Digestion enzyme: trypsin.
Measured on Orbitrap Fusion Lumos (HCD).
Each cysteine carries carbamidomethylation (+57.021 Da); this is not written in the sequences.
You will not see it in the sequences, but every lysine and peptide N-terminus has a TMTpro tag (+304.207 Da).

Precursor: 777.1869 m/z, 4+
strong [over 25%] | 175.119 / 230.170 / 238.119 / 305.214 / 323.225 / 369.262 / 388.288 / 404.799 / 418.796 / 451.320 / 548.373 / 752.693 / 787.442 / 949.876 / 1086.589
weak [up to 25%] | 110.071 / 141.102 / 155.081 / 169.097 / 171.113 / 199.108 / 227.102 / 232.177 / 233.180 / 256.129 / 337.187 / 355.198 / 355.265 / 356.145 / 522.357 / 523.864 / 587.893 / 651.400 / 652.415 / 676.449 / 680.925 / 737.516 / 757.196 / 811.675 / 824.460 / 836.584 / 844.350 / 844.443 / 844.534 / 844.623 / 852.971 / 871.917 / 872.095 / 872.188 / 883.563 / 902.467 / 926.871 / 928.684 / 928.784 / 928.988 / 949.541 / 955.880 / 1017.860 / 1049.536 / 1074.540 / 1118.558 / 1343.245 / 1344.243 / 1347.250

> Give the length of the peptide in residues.
It has 19 residues.

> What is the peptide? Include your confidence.
KVPLQEGPKS(+79.97)FDGNTLLNR [almost certain, 99%]

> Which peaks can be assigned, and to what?
175.119,y(1)
787.442,y(7)
902.467,y(8)
1049.536,y(9)
737.516,b(1)
369.262,b(1)(2+)
836.584,b(2)
418.796,b(2)(2+)
523.864,b(4)(2+)
587.893,b(5)(2+)
652.415,b(6)(2+)
680.925,b(7)(2+)
1118.558,y(10)-H3PO4
824.460,y(12)-H3PO4(2+)
852.971,y(13)-H3PO4(2+)
1086.589,y(17)-H3PO4(2+)
1344.243,b(16)-NH3(2+)
752.693,precursor-H3PO4(4+)
305.214,tag ion

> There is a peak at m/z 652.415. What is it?
Identity of m/z 652.415: b(6)(2+) - the first 6 residues (KVPLQE), charge 2+.

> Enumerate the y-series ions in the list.
y1, y7, y8 and y9.

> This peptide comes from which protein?
Tyrosine-protein phosphatase non-receptor type 12 (PTPN12, Q05209), residues 440 to 458.

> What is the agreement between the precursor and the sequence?
Theory gives m/z 777.1874; the error is then -0.7 ppm.